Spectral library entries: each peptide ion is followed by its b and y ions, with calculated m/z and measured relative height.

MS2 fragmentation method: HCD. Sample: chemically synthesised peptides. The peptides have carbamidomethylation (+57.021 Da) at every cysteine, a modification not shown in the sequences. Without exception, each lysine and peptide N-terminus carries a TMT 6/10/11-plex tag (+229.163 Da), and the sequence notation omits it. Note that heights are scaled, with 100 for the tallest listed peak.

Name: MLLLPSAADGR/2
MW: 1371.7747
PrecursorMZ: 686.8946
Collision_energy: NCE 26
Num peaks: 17
175.119 4 y1
232.140 100 y2
347.167 2 y3
361.211 21 b1
474.295 17 b2
576.274 1 y6
587.379 25 b3
673.326 28 y7
700.463 40 b4
786.410 11 y8
884.548 1 b6
899.495 10 y9
955.585 2 b7
1012.579 10 y10
1026.622 2 b8
1141.649 27 b9
1198.670 1 b10

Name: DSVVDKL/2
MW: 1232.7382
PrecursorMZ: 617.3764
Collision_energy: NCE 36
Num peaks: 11
345.197 41 b1
432.229 27 b2
489.360 100 y2
531.298 32 b3
551.829 23 b6 2+
604.387 19 y3
630.366 24 b4
703.455 21 y4
745.393 72 b5
802.524 9 y5
889.556 22 y6

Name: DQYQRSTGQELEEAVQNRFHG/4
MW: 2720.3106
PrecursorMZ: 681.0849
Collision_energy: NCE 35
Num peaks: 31
213.098 12 y2
345.197 9 b1
360.167 2 y3
379.688 4 y6 2+
429.222 6 y7 2+
460.743 4 b5 2+
464.741 5 y8 2+
473.256 5 b2
516.268 3 y4
529.262 4 y9 2+
554.783 5 b7 2+
583.294 10 b8 2+
593.784 1 y10 2+
630.311 15 y5
636.319 2 b3
647.323 38 b9 2+
711.844 100 b10 2+
758.369 33 y6
764.378 2 b4
768.386 37 b11 2+
788.058 23 b18 3+
793.047 1 y20 3+
832.908 43 b12 2+
837.081 8 b19 3+
857.438 18 y7
897.429 38 b13 2+
928.475 13 y8
932.947 20 b14 2+
982.482 3 b15 2+
1057.517 9 y9
1186.560 5 y10

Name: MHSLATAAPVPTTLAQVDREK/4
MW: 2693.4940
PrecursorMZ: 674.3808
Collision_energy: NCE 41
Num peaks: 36
249.638 10 b2 2+
293.154 32 b3 2+
331.213 13 y3 2+
349.696 22 b4 2+
361.211 8 b1
376.276 54 y1
385.215 25 b5 2+
435.739 11 b6 2+
471.257 8 b7 2+
496.286 3 y11 3+
498.270 17 b2
502.290 3 y6 2+
505.318 10 y2
506.776 3 b8 2+
537.809 5 y7 2+
585.302 30 b3
594.351 10 y8 2+
644.875 17 y9 2+
661.419 10 y3
666.379 3 y17 3+
695.399 24 y10 2+
698.386 16 b4
743.925 100 y11 2+
769.423 14 b5
776.446 3 y4
793.459 8 y12 2+
841.986 21 y13 2+
846.471 6 b15 2+
870.471 6 b6
875.515 5 y5
941.508 8 b7
1003.573 5 y6
1012.545 10 b8
1074.610 10 y7
1389.790 3 y10
1486.843 8 y11

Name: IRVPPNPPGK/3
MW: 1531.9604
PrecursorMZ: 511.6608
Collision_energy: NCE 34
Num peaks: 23
250.181 9 b2 2+
265.679 22 y3 2+
299.716 3 b3 2+
314.205 100 y4 2+
343.254 2 b1
348.242 11 b4 2+
376.276 10 y1
396.768 13 b5 2+
419.753 2 y6 2+
433.297 16 y2
453.790 74 b6 2+
468.279 21 y7 2+
499.355 7 b2
502.316 34 b7 2+
530.350 75 y3
579.353 1 b9 2+
595.864 3 y9 2+
598.424 6 b3
627.403 60 y4
741.446 4 y5
838.498 3 y6
906.572 32 b6
935.551 3 y7

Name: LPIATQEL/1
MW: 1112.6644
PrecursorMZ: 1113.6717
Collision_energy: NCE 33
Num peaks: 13
132.102 2 y1
261.145 2 y2
343.254 100 b1
389.203 5 y3
440.307 17 b2
490.251 5 y4
553.391 44 b3
561.288 3 y5
624.428 45 b4
725.476 21 b5
771.425 36 y7
853.534 17 b6
982.577 19 b7

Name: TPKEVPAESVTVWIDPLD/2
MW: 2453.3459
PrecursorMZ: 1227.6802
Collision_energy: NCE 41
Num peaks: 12
247.129 21 y2
331.218 41 b1
344.182 44 y3
459.209 7 y4
699.406 100 b9 2+
748.940 36 b10 2+
785.529 15 b3
799.464 39 b11 2+
914.571 68 b4
1013.640 48 b5
1310.772 9 b8
1397.804 8 b9

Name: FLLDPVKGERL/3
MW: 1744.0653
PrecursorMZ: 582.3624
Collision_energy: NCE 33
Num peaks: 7
288.203 2 y2
377.239 3 b1
490.323 3 b2
514.327 100 y7 2+
603.407 2 b3
636.410 1 b7 2+
718.434 36 b4

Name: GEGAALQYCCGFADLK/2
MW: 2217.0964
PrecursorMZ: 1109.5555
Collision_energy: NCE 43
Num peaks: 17
287.192 16 b1
376.276 48 y1
416.234 28 b2
473.256 44 b3
489.360 65 y2
544.293 87 b4
604.387 12 y3
615.330 100 b5
675.424 12 y4
728.414 37 b6
822.492 4 y5
856.473 35 b7
879.514 8 y6
1019.536 5 b8
1039.544 3 y7
1199.575 3 y8
1362.638 3 y9

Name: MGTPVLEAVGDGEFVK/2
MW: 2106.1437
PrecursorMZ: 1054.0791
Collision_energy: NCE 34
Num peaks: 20
361.211 25 b1
376.276 60 y1
418.232 15 b2
475.344 17 y2
519.280 100 b3
622.413 25 y3
715.401 33 b5
808.477 79 y5
828.485 29 b6
957.528 37 b7
980.525 38 y7
1028.565 27 b8
1079.593 25 y8
1127.633 23 b9
1150.631 19 y9
1184.655 12 b10
1279.673 23 y10
1299.682 35 b11
1392.757 25 y11
1588.878 44 y13

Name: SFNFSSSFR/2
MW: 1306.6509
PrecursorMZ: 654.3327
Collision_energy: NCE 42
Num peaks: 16
175.119 100 y1
317.202 47 b1
322.187 16 y2
409.219 6 y3
464.271 32 b2
496.251 10 y4
578.314 93 b3
583.283 14 y5
725.382 30 b4
730.352 12 y6
812.414 18 b5
844.395 11 y7
899.446 12 b6
986.478 6 b7
991.463 10 y8
1133.547 10 b8

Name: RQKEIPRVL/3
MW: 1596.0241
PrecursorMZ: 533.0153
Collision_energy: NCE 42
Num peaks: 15
132.102 31 y1
193.639 6 b1 2+
231.170 25 y2
386.271 38 b1
387.271 6 y3
436.298 12 b3 2+
484.324 88 y4
500.819 100 b4 2+
514.330 6 b2
542.358 19 y7 2+
557.361 44 b5 2+
597.408 62 y5
605.887 75 b6 2+
606.387 94 y8 2+
726.451 25 y6

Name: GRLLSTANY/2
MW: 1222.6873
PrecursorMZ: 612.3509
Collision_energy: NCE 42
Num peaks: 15
182.081 67 y1
287.192 11 b1
296.124 30 y2
335.234 19 b4 2+
378.750 30 b5 2+
429.274 100 b6 2+
443.293 44 b2
464.793 81 b7 2+
521.814 85 b8 2+
556.377 15 b3
669.461 15 b4
756.493 26 b5
857.541 74 b6
928.578 30 b7
1042.621 26 b8